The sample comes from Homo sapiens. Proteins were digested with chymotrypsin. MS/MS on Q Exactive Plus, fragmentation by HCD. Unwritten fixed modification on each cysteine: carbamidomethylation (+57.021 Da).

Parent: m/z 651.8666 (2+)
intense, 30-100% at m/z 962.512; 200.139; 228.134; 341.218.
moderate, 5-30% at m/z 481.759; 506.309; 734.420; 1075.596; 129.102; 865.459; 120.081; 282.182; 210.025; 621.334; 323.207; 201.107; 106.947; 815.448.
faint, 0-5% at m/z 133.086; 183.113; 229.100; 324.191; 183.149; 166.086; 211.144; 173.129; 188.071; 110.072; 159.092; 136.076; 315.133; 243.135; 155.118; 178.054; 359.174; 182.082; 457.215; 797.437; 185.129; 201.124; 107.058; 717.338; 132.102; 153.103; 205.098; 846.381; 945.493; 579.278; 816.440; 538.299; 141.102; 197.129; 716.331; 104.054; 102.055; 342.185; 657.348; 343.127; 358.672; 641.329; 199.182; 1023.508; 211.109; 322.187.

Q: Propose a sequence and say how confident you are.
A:
1. NLLPMLDALRF [confident, 99%]

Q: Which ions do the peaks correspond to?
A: 104.054 immonium M, 120.081 immonium F, 166.086 y1, 183.149 LP-28 internal, 185.129 AL internal, 200.139 a2, 201.107 PM-28 internal, 211.109 b2-17, 211.144 LP internal, 228.134 b2, 229.100 PM internal, 322.187 y2, 323.207 b3-18, 324.191 b3-17, 341.218 b3, 342.185 LPM internal, 481.759 y8^2+, 506.309 y4, 538.299 y9^2+, 621.334 y5, 641.329 PMLDAL internal, 734.420 y6, 865.459 y7, 945.493 y8-17, 962.512 y8, 1075.596 y9